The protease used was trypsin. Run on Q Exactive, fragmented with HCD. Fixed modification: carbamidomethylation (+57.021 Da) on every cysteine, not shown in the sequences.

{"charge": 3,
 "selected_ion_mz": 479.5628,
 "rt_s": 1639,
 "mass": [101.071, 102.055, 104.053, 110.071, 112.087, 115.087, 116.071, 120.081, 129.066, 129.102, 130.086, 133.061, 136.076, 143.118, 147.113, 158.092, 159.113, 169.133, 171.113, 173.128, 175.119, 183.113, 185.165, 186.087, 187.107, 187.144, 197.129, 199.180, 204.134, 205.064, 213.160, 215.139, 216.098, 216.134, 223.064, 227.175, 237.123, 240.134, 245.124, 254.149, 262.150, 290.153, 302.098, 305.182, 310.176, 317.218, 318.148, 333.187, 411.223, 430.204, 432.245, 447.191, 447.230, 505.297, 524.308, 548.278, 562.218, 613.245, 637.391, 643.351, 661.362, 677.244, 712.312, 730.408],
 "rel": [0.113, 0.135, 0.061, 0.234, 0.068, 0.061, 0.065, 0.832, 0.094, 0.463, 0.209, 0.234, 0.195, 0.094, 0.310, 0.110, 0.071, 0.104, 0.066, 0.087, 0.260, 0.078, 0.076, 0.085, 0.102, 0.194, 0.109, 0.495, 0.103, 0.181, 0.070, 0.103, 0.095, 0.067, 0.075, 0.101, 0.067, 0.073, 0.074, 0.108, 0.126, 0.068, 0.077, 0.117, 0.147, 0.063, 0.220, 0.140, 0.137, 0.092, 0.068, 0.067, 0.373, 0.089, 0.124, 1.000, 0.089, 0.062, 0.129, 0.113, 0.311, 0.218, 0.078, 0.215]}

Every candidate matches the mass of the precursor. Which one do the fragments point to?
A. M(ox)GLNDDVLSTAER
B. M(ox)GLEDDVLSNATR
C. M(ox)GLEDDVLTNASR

Choice C, M(ox)GLEDDVLTNASR. Matched b and y ions: 3 for A, 8 for B and 11 for C.

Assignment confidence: almost certain, 99%
Marked peaks: 102.055 is immonium E, 104.053 is immonium M, 112.087 is immonium R-NH3, 158.092 is y1-NH3, 175.119 is y1, 205.064 is b2, 245.124 is y2-NH3, 254.149 is b3-CH4SO, 262.150 is y2, 290.153 is a3, 318.148 is b3, 333.187 is y3, 430.204 is y4-NH3, 447.191 is b4, 447.230 is y4, 548.278 is y5, 562.218 is b5, 613.245 is b6-CH4SO, 643.351 is y6-H2O, 661.362 is y6, 677.244 is b6, 712.312 is b7-CH4SO